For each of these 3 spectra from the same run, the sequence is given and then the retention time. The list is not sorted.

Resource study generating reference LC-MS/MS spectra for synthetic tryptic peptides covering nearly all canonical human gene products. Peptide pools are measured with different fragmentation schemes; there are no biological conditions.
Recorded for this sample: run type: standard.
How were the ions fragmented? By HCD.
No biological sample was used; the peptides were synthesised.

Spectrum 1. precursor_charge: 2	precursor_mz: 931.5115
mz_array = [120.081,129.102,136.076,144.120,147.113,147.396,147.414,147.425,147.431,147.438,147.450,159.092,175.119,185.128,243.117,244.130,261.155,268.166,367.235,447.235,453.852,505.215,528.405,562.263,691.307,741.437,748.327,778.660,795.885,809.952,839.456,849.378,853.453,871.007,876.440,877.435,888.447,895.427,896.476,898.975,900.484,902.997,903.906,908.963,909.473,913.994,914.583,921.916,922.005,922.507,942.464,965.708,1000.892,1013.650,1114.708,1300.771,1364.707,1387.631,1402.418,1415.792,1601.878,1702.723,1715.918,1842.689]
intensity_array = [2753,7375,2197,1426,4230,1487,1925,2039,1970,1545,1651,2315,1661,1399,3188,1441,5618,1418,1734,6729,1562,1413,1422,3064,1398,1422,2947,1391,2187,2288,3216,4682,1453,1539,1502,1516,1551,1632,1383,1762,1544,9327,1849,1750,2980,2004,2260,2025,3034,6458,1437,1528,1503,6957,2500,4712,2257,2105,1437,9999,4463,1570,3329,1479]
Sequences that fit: {"AITVLFRIVTGEDWNK": 0.99}
Ions assigned:
* 1415.792 = b13
* 129.102 = y1-H2O
* 1013.650 = b9
* 447.235 = y3
* 922.507 = p-H2O^2
* 261.155 = y2
* 1300.771 = b12
* 849.378 = y7
* 1601.878 = b14
* 147.113 = y1
* 1715.918 = b15
* 839.456 = y14^2
* 562.263 = y4
* 748.327 = y6
* 120.081 = imm F
* 1114.708 = b10
* 159.092 = imm W
* 914.583 = b8
* 1364.707 = y11
* 367.235 = b4-H2O
* 244.130 = y2-NH3
* 268.166 = b3-H2O
* 185.128 = b2
* 691.307 = y5
tR = 53.5 min

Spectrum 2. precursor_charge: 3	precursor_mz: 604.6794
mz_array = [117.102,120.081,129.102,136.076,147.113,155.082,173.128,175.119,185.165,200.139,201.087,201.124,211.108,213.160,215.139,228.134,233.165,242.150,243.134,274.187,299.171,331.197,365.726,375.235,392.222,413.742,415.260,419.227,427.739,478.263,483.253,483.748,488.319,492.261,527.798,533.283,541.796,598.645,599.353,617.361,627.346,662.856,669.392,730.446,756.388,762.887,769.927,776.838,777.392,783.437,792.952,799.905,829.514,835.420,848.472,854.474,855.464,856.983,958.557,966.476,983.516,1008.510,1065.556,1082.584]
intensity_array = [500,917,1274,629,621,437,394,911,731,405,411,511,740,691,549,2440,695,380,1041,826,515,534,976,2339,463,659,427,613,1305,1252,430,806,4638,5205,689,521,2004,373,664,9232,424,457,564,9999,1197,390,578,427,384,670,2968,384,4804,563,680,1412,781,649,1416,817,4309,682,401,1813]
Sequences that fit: {"VQAKLENAEVLELTVR": 0.99}
Ions assigned:
* 730.446 = y6
* 617.361 = y5
* 492.261 = b9^2
* 829.514 = y7
* 488.319 = y4
* 983.516 = b9
* 792.952 = y14^2
* 228.134 = b2
* 375.235 = y3
* 541.796 = b10^2
* 1082.584 = b10
* 958.557 = y8
* 854.474 = b8
* 427.739 = b8^2
* 243.134 = LE internal
* 365.726 = y6^2
* 175.119 = y1
* 274.187 = y2
* 483.748 = b9-NH3^2
* 211.108 = b2-NH3
* 185.165 = VL-CO internal
* 213.160 = VL internal
* 848.472 = y15-NH3^2
* 783.437 = b7
* 599.353 = y5-H2O
* 856.983 = y15^2
* 419.227 = b8-NH3^2
* 769.927 = b14^2
* 669.392 = b6
* 215.139 = LT internal
* 533.283 = b10-NH3^2
* 299.171 = b3
* 201.124 = TV internal
* 392.222 = b7^2
* 662.856 = b12^2
* 483.253 = b9-H2O^2
* 415.260 = y7^2
* 201.087 = AE internal
* 200.139 = a2
* 1065.556 = b10-NH3
* 173.128 = TV-CO internal
tR = 40.0 min

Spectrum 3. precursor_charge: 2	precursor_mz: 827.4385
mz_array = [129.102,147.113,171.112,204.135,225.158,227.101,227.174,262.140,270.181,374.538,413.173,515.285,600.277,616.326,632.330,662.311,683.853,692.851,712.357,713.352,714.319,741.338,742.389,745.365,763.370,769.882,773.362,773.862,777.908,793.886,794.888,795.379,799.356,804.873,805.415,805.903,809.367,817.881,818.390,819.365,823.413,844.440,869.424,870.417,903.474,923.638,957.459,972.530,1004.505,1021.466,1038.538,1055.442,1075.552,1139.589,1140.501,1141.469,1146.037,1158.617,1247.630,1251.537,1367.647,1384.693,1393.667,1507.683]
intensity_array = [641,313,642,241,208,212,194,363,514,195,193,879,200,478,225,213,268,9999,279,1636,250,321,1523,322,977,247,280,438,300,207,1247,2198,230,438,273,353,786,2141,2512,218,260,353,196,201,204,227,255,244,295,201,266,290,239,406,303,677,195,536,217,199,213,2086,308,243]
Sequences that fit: {"VAVPEGEKVETPGVDK": 0.99}
Ions assigned:
* 692.851 = y13^2
* 1384.693 = y13
* 742.389 = y14^2
* 515.285 = y5
* 171.112 = b2
* 129.102 = y1-H2O
* 1158.617 = y11
* 270.181 = b3
* 616.326 = y6
* 1139.589 = b11
* 262.140 = y2
* 844.440 = y8
* 745.365 = y7
* 147.113 = y1
* 777.908 = y15^2
* 683.853 = y13-H2O^2
* 1038.538 = b10
* 972.530 = y9
* 1367.647 = y13-NH3
* 227.101 = PE internal
tR = 25.7 min